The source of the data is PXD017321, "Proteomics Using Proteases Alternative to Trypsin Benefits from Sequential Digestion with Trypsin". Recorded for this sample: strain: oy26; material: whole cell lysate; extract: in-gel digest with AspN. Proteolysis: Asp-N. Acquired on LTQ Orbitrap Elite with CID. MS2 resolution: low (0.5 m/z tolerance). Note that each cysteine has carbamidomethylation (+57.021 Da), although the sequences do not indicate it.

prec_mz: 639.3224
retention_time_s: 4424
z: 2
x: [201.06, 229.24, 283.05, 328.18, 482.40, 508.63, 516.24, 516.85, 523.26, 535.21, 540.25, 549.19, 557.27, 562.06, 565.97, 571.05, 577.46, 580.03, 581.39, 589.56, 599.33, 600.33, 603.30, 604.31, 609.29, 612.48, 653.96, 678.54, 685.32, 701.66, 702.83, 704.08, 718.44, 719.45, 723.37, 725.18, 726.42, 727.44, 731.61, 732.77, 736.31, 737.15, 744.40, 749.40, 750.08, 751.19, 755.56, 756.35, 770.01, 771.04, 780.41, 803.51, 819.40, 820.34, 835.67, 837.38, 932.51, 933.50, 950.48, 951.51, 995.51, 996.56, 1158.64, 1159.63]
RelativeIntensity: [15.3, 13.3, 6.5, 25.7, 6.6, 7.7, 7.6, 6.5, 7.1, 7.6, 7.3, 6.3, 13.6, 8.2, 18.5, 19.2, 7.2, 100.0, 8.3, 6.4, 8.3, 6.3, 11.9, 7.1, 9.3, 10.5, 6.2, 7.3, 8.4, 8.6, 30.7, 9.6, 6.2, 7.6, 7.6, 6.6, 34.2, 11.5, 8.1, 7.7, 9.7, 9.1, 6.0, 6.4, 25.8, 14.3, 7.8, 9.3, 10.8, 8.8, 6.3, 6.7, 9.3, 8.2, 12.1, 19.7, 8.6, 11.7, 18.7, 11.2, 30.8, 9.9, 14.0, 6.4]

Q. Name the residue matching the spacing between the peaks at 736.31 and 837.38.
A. The difference is 101.07, which corresponds to threonine (T), residue mass 101.05.

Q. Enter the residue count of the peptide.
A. 11 amino acid residues.

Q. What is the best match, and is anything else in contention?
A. DLVLTTHTNYT
Confidence: high, 99%
Alternative assignments: none close

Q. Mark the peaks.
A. [(201.06, "a2"), (229.24, "b2"), (283.05, "y2"), (328.18, "b3"), (516.24, "y9-H2O++"), (580.03, "b10++"), (718.44, "y6-H2O"), (719.45, "y6-NH3"), (736.31, "y6"), (780.41, "b7"), (819.40, "y7-H2O"), (837.38, "y7"), (950.48, "y8"), (951.51, "y8 iso1"), (995.51, "b9"), (996.56, "b9 iso1"), (1158.64, "b10"), (1159.63, "b10 iso1")]

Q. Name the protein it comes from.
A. Ubiquitin carboxyl-terminal hydrolase 15 (ubp15, Q9UTT1), residues 843 to 853.

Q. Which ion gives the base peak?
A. The ion b10++ accounts for m/z 580.03: the first 10 residues (DLVLTTHTNY), charge 2+.

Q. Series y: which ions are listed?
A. y2, y6, y7 and y8.

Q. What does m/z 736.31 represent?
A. Peak m/z 736.31 -> y6: the last 6 residues (THTNYT), charge 1+.